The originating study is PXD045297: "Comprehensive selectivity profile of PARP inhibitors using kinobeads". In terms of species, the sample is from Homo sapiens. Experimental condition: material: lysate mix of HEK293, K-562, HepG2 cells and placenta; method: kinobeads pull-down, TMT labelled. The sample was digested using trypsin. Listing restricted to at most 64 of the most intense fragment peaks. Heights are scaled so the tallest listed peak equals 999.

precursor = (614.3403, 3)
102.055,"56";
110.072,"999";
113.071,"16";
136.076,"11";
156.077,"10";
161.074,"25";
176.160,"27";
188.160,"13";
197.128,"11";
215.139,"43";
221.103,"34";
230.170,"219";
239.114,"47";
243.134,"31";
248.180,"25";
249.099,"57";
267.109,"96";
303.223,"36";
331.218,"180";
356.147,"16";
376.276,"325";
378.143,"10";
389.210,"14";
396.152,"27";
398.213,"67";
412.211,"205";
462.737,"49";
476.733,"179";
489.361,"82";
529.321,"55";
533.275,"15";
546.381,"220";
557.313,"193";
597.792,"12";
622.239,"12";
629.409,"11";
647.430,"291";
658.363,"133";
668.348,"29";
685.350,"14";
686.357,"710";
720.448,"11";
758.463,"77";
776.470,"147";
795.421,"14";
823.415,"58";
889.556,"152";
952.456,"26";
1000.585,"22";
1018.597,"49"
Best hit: [+229.1629]-TPEEHELETGIK[+229.1629]
Match confidence: high
Could also be: none
Elemental formula: C75[13C]8H135N17[15N]2O27 | Precursor mass error: +0.4 ppm | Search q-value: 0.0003 | Measured neutral mass: 1839.999 Da | Residues the ladder does not order: P2-E3
Assigned peaks: 102.055 is imm(E), 110.072 is imm(H), 215.139 is internal-EL-CO, 230.170 is whole tag, 239.114 is internal-EH-CO, 243.134 is internal-EL, 249.099 is internal-EH-H2O, 267.109 is internal-EH, 303.223 is a(1), 331.218 is b(1), 356.147 is internal-PEE, 376.276 is y(1), 378.143 is internal-EEH-H2O, 396.152 is internal-EEH, 412.211 is b(5)^2, 476.733 is b(6)^2, 489.361 is y(2), 529.321 is a(3), 533.275 is b(7)^2, 546.381 is y(3), 557.313 is b(3), 597.792 is b(8)^2, 647.430 is y(4), 658.363 is a(4), 668.348 is b(4)-H2O, 686.357 is b(4), 758.463 is y(5)-H2O, 776.470 is y(5), 795.421 is a(5), 823.415 is b(5), 889.556 is y(6), 952.456 is b(6), 1000.585 is y(7)-H2O, 1018.597 is y(7)